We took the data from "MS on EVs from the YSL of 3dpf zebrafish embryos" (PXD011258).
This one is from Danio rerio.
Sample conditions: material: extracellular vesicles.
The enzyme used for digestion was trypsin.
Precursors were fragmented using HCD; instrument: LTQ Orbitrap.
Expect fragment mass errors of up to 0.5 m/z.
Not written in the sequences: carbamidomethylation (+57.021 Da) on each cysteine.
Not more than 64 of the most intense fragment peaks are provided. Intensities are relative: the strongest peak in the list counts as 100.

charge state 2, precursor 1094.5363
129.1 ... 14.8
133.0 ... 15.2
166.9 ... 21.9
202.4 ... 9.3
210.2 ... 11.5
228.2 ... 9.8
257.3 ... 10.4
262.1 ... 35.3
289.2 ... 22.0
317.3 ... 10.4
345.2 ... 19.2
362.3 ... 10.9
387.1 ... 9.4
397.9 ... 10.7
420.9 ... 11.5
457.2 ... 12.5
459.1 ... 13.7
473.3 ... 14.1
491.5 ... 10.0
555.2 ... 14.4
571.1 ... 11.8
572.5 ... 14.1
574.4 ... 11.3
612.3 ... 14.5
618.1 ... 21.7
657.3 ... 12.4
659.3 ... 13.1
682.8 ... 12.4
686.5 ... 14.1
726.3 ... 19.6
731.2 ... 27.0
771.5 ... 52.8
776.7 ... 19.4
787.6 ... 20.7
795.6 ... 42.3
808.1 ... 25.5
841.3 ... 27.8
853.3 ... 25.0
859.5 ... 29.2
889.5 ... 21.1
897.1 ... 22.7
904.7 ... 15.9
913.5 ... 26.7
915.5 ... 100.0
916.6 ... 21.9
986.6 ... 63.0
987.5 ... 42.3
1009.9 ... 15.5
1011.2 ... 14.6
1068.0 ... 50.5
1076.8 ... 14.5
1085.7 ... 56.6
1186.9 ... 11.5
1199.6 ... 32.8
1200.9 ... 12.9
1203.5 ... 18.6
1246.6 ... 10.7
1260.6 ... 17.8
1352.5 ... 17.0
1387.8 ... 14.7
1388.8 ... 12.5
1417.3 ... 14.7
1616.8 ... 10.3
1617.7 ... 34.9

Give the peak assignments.
262.1 is y2 | 771.5 is y7 | 915.5 is y9 | 986.6 is y10 | 1199.6 is y12 | 1387.8 is y14 | 1616.8 is y16 | 345.2 is b3 | 473.3 is b4 | 572.5 is b5 | 686.5 is b6 | 657.3 is y6-NH3 | 555.2 is b5-NH3 | 317.3 is a3 | 916.6 is y9 iso1 | 987.5 is y10 iso1 | 1388.8 is y14 iso1

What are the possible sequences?
IACQVNDSTNVAGSPGELLSR, 99%

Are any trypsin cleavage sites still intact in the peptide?
No, none.

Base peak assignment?
m/z 915.5: y9, the last 9 residues (GSPGELLSR), charge 1+.

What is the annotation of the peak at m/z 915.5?
m/z 915.5 is labelled y9, which refers to the last 9 residues (GSPGELLSR), charge 1+.